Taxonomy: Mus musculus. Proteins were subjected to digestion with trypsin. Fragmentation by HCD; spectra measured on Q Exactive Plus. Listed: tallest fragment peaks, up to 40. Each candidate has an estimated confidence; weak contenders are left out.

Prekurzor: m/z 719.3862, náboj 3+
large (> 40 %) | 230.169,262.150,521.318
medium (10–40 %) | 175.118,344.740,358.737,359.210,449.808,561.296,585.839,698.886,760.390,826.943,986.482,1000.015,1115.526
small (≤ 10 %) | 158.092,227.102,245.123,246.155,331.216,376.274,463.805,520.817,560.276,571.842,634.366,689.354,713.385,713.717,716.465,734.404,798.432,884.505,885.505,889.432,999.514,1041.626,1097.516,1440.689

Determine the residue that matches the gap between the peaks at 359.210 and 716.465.
Gap 357.255: lysine (K) with a TMT 6/10/11-plex tag, residue mass 357.258.

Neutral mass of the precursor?
First m/z − 1.00728, then × 3: 2155.137 Da.

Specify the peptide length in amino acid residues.
The peptide is 15 residues long.

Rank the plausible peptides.
(+229.16)-EK(+229.16)PLDEPEAQGLESR
Assignment confidence: 99%

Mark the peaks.
y1-NH3 158.092 | y1 175.118 | internal-EP 227.102 | whole tag 230.169 | y2-NH3 245.123 | y2 262.150 | a1 331.216 | b2++ 358.737 | b1 359.210 | b4++ 463.805 | b5++ 521.318 | y5 561.296 | b6++ 585.839 | b7++ 634.366 | y6 689.354 | b8++ 698.886 | prec-H2O+++ 713.385 | prec-NH3+++ 713.717 | b2 716.465 | b9++ 734.404 | y7 760.390 | b10++ 798.432 | b11++ 826.943 | y8 889.432 | y9 986.482 | b5 1041.626 | y10-H2O 1097.516 | y10 1115.526 | y13 1440.689

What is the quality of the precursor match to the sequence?
From the calculated m/z, 719.3915, an error of -7.4 ppm follows.

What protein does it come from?
Death-inducer obliterator 1 (Dido1, Q8C9B9), residues 2109 to 2123.